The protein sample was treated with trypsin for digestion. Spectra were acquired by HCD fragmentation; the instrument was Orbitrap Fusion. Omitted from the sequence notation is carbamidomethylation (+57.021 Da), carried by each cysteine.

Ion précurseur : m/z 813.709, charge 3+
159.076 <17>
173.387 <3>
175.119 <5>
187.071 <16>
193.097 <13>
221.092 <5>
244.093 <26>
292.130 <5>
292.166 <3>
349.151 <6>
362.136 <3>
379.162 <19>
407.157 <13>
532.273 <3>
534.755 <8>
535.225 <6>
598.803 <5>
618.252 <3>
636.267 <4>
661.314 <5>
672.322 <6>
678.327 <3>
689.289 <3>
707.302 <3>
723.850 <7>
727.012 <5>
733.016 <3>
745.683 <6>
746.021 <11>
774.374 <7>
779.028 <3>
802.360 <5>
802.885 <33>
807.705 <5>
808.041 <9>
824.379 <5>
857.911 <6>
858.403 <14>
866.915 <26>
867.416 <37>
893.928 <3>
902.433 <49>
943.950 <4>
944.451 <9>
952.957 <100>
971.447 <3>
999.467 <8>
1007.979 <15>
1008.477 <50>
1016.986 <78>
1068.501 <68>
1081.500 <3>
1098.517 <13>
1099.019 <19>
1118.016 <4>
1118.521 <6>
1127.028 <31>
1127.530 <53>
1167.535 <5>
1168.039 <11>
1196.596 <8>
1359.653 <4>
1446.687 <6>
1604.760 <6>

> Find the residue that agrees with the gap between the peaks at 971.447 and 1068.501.
The gap equals 97.054 and corresponds to proline (P), which has a residue mass of 97.053.

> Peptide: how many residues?
Peptide length = 21 residues.

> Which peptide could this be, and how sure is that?
- DAGYQTAQGTSYKPFYEELDR (0.99)

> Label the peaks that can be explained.
952.957 y16++
1016.986 y17++
1068.501 y8
1127.530 y19++ iso1
1008.477 y17-NH3++
902.433 y15++
867.416 y14++ iso1
802.885 y13++
1127.028 y19++
244.093 b3
866.915 y14++
379.162 a4
1099.019 y18++ iso1
159.076 a2
187.071 b2
1007.979 y17-H2O++
858.403 y14-NH3++
407.157 b4
193.097 internal-GY-CO
1098.517 y18++
944.451 y16-NH3++
808.041 precursor-NH3+++
1196.596 y9
534.755 y8++
723.850 y11++
774.374 y12++
1118.521 y19-NH3++
1604.760 y13
349.151 internal-GYQ
1446.687 y11
857.911 y14-H2O++
824.379 y6
292.130 internal-YQ
175.119 y1
807.705 precursor-H2O+++
598.803 y9++
221.092 internal-GY
661.314 y5
636.267 b6
943.950 y16-H2O++
1359.653 y10
1118.016 y19-H2O++
971.447 y7
532.273 y4
707.302 b7
618.252 b6-H2O
689.289 b7-H2O
292.166 internal-YK

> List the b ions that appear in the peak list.
b2, b3, b4, b6 and b7.

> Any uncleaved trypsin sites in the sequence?
Missed cleavages: none.